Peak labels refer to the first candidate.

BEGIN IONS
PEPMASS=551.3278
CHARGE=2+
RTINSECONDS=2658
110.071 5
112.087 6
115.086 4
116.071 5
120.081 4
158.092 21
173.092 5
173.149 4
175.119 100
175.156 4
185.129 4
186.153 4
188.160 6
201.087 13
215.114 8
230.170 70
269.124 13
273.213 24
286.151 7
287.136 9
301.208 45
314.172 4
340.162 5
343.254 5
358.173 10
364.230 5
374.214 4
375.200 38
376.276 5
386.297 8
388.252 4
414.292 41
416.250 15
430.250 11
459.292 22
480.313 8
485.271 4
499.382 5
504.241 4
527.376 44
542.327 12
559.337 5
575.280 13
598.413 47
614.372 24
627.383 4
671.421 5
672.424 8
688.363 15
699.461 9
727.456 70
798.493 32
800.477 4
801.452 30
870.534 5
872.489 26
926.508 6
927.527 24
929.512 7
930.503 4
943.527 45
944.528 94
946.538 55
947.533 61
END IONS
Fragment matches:
mz,ion
175.119,y1 +R
375.200,y3 +AE
504.241,y4 +E
575.280,y5 +A
688.363,y6 +L
801.452,y7 +L
301.208,b1 +(+229.16)-A
414.292,b2 +L
527.376,b3 +L
598.413,b4 +A
727.456,b5 +E
798.493,b6 +A
927.527,b7 +E
158.092,y1-NH3
286.151,y2-H2O
287.136,y2-NH3
358.173,y3-NH3
273.213,a1
386.297,a2
499.382,a3
699.461,a5
542.327,p-H2O 2+
173.092,internal AE-CO
185.129,internal LA
201.087,internal AE
314.172,internal LAE
112.087,immonium R-NH3
230.170,intact tag
Best match: (+229.16)-ALLAEAER [0.99]
Mods: a TMT 6/10/11-plex tag on the N-terminus
Monoisotopic mass: 1100.6393 Da
Share of listed intensity explained: 59%
Backbone bonds with an ion: 7 of 7
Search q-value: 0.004
Observed mass: 1100.641 Da
Termini: one end was not made by the enzyme

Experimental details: The study's record names Homo sapiens and Mus musculus. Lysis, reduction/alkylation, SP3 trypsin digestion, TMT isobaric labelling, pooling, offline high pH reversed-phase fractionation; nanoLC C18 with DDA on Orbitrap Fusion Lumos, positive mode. Recorded for this sample: method: TMT isobaric labelling, high pH reversed-phase fractionation, nanoLC-MS/MS DDA; fraction: fraction 10. Digest: trypsin. Fragmentation = HCD.